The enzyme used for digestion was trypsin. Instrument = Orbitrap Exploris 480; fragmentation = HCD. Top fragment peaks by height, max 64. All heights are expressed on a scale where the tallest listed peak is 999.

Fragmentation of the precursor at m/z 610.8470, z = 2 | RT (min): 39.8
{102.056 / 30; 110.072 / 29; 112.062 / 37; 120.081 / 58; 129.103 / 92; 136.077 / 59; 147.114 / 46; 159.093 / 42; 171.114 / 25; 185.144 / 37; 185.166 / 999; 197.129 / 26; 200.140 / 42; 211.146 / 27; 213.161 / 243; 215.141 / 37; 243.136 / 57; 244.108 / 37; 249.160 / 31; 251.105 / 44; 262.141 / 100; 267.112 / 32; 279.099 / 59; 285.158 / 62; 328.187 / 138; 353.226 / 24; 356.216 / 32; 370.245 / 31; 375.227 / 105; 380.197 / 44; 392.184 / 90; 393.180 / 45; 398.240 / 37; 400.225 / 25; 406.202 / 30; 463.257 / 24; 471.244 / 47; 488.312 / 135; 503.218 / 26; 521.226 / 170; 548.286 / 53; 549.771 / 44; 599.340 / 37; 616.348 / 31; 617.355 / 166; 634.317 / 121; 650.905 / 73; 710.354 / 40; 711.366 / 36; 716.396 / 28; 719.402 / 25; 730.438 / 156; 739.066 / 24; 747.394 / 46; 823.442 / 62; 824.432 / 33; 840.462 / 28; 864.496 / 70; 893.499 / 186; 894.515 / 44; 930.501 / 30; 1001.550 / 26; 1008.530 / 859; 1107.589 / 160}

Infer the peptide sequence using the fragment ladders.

For precursor m/z 610.8470 and charge 2+: neutral mass 1219.679 Da.

y series (read from the C-terminus; start 19.018, water plus a proton):
y1 147.114: +128.096 = K
y2 262.141: +115.027 = D
y3 375.227: +113.086 = L/I
y4 488.312: +113.085 = L/I
y5 617.355: +129.043 = E
y6 730.438: +113.083 = L/I
y7 893.499: +163.061 = Y
y8 1008.530: +115.031 = D
y9 1107.589: +99.059 = V
Mass difference, last y ion to MH+: 113.10 = L/I

Reading from the N-terminal end, the b series starts at a proton (1.007):
b2 213.161: +212.154 = a mass that would fit L/I + V
b3 328.187: +115.026 = D

Matched to LVDYIELLDK, 1219.670 Da calc. The mass differences alone cannot distinguish L from I.

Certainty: 0.99
What each peak is: y1 = 147.114 | y2 = 262.141 | y3 = 375.227 | y4 = 488.312 | y5 = 617.355 | y6 = 730.438 | y7 = 893.499 | y8 = 1008.530 | y9 = 1107.589 | b2 = 213.161 | b3 = 328.187 | y1-18 = 129.103 | y5-18 = 599.340 | a2 = 185.166 | int IE-28 = 215.141 | int IE = 243.136 | int DY-28 = 251.105 | int DY = 279.099 | int DYI = 392.184 | int YIE = 406.202 | int ELLD = 471.244 | int DYIE = 521.226 | immonium E = 102.056 | immonium Y = 136.077